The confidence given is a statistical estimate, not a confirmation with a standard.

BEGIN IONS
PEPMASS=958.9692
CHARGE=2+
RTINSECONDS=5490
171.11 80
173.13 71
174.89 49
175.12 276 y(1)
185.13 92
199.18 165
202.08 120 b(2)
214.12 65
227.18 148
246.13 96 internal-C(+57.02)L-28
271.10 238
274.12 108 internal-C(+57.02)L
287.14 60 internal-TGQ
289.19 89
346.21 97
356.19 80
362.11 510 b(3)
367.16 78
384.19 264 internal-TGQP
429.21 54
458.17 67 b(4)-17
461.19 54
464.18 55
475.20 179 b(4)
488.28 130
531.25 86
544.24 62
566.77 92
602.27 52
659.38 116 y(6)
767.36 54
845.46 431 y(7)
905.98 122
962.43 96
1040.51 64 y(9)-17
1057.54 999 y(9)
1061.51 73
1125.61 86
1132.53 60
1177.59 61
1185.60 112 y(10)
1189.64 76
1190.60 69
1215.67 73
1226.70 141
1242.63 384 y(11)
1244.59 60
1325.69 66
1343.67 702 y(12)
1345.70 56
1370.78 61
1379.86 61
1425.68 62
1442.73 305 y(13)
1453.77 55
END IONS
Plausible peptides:
1. SNC(+57.02)LVTGQPDWGSVQIR (prob. 0.99)
PTMs: carbamidomethylation on C3; Theoretical neutral mass: 1915.9210 Da; Intensity explained: 60%; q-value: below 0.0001; Order not fixed by the main ion series: S1-N2, P9-D10, G12-I16

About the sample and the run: Sample origin: Cupriavidus metallidurans CH34. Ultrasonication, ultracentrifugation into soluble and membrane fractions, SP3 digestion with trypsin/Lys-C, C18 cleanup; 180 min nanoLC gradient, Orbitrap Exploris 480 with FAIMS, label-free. Conditions of this sample: medium: Tris-buffered mineral salt medium with sodium gluconate. Cleaved with trypsin. Mass spectrometer Orbitrap Exploris 480, fragmentation HCD.